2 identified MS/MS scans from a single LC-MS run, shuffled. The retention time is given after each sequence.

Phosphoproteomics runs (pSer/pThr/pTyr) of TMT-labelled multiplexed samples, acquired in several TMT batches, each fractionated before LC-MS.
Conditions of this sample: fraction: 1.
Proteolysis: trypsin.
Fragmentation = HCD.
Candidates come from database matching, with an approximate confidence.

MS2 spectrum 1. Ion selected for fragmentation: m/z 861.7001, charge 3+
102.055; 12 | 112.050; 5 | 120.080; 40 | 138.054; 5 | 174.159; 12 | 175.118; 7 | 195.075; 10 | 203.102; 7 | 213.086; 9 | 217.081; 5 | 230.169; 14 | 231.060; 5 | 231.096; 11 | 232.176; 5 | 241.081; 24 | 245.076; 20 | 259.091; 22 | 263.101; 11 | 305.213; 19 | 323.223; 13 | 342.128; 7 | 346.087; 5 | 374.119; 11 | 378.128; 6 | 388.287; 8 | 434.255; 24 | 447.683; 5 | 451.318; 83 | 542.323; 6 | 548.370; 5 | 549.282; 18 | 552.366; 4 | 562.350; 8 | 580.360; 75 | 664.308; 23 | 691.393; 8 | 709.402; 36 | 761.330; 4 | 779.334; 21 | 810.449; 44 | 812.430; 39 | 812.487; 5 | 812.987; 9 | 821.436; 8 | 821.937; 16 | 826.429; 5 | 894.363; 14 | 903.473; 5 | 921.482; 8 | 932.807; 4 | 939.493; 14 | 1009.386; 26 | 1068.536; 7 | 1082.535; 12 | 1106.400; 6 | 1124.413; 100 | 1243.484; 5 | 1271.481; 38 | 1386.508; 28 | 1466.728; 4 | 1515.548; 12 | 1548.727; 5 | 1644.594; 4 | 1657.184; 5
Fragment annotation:
* 451.318 = y_1 +K[+304.2071]
* 580.360 = y_2 +E
* 709.402 = y_3 +E
* 810.449 = y_4 +T
* 939.493 = y_5 +E
* 1068.536 = y_6 +E
* 434.255 = b_1 +[+304.2071]-E
* 549.282 = b_2 +D
* 664.308 = b_3 +D
* 779.334 = b_4 +D
* 894.363 = b_5 +D
* 1009.386 = b_6 +D
* 1124.413 = b_7 +D
* 1271.481 = b_8 +F
* 1386.508 = b_9 +D
* 1515.548 = b_10 +E
* 1644.594 = b_11 +E
* 562.350 = y_2-H2O
* 691.393 = y_3-H2O
* 921.482 = y_5-H2O
* 761.330 = b_4-H2O
* 1106.400 = b_7-H2O
* 1243.484 = a_8
* 203.102 = int. ET-CO
* 213.086 = int. ET-H2O
* 217.081 = int. DE-CO
* 231.060 = int. DD
* 231.096 = int. ET
* 241.081 = int. EE-H2O
* 245.076 = int. DE
* 259.091 = int. EE
* 263.101 = int. DF
* 346.087 = int. DDD
* 374.119 = int. DEE
* 378.128 = int. DDF
* 102.055 = imm E
* 120.080 = imm F
* 305.213 = cleaved tag
Call: [+304.2071]-EDDDDDDFDEEETEEK[+304.2071] (high)
Recorded at 70.9 min

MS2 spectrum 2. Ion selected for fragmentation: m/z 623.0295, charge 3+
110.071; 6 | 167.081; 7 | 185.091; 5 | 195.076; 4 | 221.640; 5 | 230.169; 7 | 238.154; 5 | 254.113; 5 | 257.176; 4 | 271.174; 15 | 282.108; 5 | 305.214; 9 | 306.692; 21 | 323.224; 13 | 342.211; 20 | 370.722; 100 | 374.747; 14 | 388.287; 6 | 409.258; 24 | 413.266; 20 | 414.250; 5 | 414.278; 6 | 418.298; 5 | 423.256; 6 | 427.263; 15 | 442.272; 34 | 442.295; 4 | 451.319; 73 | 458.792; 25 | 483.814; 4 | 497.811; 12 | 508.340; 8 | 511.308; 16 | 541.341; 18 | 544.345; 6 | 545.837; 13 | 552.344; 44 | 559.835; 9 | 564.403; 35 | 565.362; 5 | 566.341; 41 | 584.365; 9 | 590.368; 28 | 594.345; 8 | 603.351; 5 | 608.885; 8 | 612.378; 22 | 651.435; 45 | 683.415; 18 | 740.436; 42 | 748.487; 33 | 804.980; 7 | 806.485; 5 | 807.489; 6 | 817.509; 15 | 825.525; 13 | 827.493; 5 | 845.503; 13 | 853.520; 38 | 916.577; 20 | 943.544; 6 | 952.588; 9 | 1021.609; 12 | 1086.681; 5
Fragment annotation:
* 451.319 = y_1 +K[+304.2071]
* 564.403 = y_2 +L
* 651.435 = y_3 +S
* 748.487 = y_4 +P
* 374.747 = y_4²⁺
* 442.272 = b_1 +[+304.2071]-H
* 221.640 = b_1²⁺
* 541.341 = b_2 +V
* 271.174 = b_2²⁺
* 612.378 = b_3 +A
* 306.692 = b_3²⁺
* 683.415 = b_4 +A
* 342.211 = b_4²⁺
* 740.436 = b_5 +G
* 370.722 = b_5²⁺
* 853.520 = b_6 +L
* 427.263 = b_6²⁺
* 952.588 = b_7 +V
* 817.509 = y_5-H3PO4
* 409.258 = y_5-H3PO4²⁺
* 916.577 = y_6-H3PO4
* 458.792 = y_6-H3PO4²⁺
* 1086.681 = y_8-H3PO4
* 1021.609 = b_8-H3PO4
* 511.308 = b_8-H3PO4²⁺
* 559.835 = b_9-H3PO4²⁺
* 603.351 = b_10-H3PO4²⁺
* 414.278 = a_1
* 825.525 = a_6
* 590.368 = parent-H3PO4³⁺
* 167.081 = int. PS-H2O
* 185.091 = int. PS
* 110.071 = imm H
* 305.214 = cleaved tag
Call: [+304.2071]-HVAAGLVS[+79.9663]PSLK[+304.2071] (high)
Recorded at 93.6 min